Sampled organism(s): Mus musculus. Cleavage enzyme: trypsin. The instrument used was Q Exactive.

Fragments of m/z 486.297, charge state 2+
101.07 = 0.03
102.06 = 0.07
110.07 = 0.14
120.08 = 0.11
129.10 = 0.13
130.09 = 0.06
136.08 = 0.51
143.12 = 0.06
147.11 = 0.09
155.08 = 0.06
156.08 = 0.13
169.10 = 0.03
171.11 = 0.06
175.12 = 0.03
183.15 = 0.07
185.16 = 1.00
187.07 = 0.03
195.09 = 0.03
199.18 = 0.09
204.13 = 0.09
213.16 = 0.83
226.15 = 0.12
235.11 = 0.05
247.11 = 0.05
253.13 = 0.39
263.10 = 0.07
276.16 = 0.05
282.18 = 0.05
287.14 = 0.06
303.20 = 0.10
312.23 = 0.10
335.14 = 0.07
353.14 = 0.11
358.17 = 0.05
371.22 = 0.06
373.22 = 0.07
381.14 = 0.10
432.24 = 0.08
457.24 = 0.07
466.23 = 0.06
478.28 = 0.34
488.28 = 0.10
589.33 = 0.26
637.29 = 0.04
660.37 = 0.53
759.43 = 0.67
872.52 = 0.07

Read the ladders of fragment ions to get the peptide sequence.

The precursor, m/z 486.297 with charge state 2+, has neutral mass 970.579 Da.

The y ladder begins at 19.018 (water plus a proton) and is read from the C-terminus:
y1 147.11: +128.09 = K
y2 204.13: +57.02 = G
y3 303.20: +99.07 = V
y5 488.28: +185.08 = possibly A + N, or G + Q
y6 589.33: +101.05 = T
y7 660.37: +71.04 = A
y8 759.43: +99.06 = V
y9 872.52: +113.09 = L/I
Mass difference, last y ion to MH+: 99.07 = V

b fragments, read from the N-terminus, starting with one proton (1.007):
b2 213.16: +212.15 = possibly L/I + V
b3 312.23: +99.07 = V

So far the sequence reads VLVAT[gap 185.08]VGK, with masses in place of the unread parts. I and L are not distinguished.

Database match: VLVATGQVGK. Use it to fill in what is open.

185.08: GQ, 185.080 by calculation
Calculated mass 970.581 Da; observed 970.579 Da.

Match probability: 99%
Peak labels: 147.11: y1 +K, 204.13: y2 +G, 303.20: y3 +V, 488.28: y5 +GQ, 589.33: y6 +T, 660.37: y7 +A, 759.43: y8 +V, 872.52: y9 +L, 213.16: b2 +VL, 312.23: b3 +V, 129.10: y1-H2O, 130.09: y1-NH3, 371.22: y8-H2O^2, 185.16: a2, 143.12: internal VA-CO, 171.11: internal VA, 287.14: internal TGQ, 358.17: internal ATGQ, 101.07: imm(Q)